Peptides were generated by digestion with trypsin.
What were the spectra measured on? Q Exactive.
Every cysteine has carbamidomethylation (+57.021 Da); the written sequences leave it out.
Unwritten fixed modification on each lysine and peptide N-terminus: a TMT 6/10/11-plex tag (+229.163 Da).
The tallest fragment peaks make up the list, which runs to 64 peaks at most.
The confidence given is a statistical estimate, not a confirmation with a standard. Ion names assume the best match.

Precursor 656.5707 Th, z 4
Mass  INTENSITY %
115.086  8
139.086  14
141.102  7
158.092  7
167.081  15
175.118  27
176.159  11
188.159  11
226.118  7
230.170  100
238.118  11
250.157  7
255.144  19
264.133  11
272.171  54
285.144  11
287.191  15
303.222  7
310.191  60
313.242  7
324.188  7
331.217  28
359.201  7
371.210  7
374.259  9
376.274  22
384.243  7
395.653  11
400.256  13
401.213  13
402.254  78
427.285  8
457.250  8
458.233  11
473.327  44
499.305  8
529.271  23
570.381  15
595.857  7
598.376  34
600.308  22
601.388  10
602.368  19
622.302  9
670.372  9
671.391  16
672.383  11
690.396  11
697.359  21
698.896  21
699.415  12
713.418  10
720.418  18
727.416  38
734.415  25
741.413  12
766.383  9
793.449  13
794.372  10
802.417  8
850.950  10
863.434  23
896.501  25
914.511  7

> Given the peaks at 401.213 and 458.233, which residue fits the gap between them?
Observed difference: 57.020. Matching residue: glycine (G). Residue mass: 57.021.

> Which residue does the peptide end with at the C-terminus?
Arginine (R)

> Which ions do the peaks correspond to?
| m/z | ion |
|---|---|
| 158.092 | y1-NH3 |
| 175.118 | y1 |
| 230.170 | cleaved tag |
| 255.144 | y2-NH3 |
| 272.171 | y2 |
| 303.222 | a1 |
| 331.217 | b1 |
| 374.259 | a2 |
| 384.243 | b2-H2O |
| 401.213 | y3 |
| 402.254 | b2 |
| 458.233 | y4 |
| 499.305 | b3 |
| 529.271 | y5 |
| 570.381 | a4 |
| 595.857 | b9²⁺ |
| 598.376 | b4 |
| 600.308 | y6 |
| 697.359 | y7 |
| 698.896 | b11-H3PO4²⁺ |
| 727.416 | b5 |
| 734.415 | b12-H3PO4²⁺ |
| 766.383 | y8-H3PO4 |
| 863.434 | y9-H3PO4 |

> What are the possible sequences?
TAPVEPPLRHS[Phospho]APPS[Phospho]PAAGEPR
Chance of being right: 0.99